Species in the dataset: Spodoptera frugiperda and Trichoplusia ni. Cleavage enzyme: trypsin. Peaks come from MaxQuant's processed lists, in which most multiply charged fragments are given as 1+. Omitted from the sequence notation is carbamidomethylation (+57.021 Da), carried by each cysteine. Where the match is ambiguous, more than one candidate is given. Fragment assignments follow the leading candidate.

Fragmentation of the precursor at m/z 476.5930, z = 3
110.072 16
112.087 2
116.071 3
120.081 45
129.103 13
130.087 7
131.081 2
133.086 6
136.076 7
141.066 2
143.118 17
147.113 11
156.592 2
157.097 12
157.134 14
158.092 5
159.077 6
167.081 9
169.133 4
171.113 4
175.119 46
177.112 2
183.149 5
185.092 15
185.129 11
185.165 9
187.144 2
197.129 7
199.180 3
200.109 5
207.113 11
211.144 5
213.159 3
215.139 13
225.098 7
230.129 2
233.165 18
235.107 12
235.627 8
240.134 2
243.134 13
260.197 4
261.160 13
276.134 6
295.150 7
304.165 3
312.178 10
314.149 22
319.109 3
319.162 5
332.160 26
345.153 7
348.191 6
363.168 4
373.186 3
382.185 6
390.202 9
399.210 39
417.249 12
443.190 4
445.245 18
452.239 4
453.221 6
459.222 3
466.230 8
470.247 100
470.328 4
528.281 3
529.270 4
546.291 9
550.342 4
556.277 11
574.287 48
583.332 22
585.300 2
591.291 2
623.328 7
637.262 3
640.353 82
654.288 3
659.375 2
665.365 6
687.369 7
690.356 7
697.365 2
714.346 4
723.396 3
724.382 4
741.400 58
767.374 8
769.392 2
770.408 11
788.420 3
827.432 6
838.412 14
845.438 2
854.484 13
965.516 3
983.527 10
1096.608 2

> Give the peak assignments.
y4 470.247
y6 640.353
y7 741.400
b5 574.287
y1 175.119
immonium F 120.081
y3 399.210
b3 332.160
y5 583.332
b3-H2O 314.149
int(FL-CO) 233.165
b4 445.245
int(GI-CO) 143.118
immonium H 110.072
b2 185.092
int(IA-CO) 157.134
int(LE) 243.134
int(FL) 261.160
y8 854.484
int(IT) 215.139
int(SF) 235.107
a4 417.249
a2 157.097
b7-H2O 770.408
b5-H2O 556.277
int(IA) 185.129
int(SF-CO) 207.113
y2 312.178
y9 983.527
a5 546.291
int(FLE) 390.202
b2-H2O 167.081
y4++ 235.627
y2-NH3 295.150
y6-NH3 623.328
int(IT-H2O) 197.129
b6 687.369
int(SH) 225.098
int(TG) 159.077
int(SFL) 348.191
y4-NH3 453.221
b8-H2O 827.432
y3-NH3 382.185
y1-NH3 158.092
y3++ 200.109
y4-H2O 452.239
int(GI) 171.113
y7-H2O 723.396
b7 788.420
y9-H2O 965.516
a3 304.165
int(IT-CO) 187.144
a6 659.375
y10 1096.608
y2++ 156.592
int(TG-H2O) 141.066
b8 845.438
immonium R-NH3 112.087
int(TG-CO) 131.081

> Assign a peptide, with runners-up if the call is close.
PSFLEITGIASHR
How sure: 0.99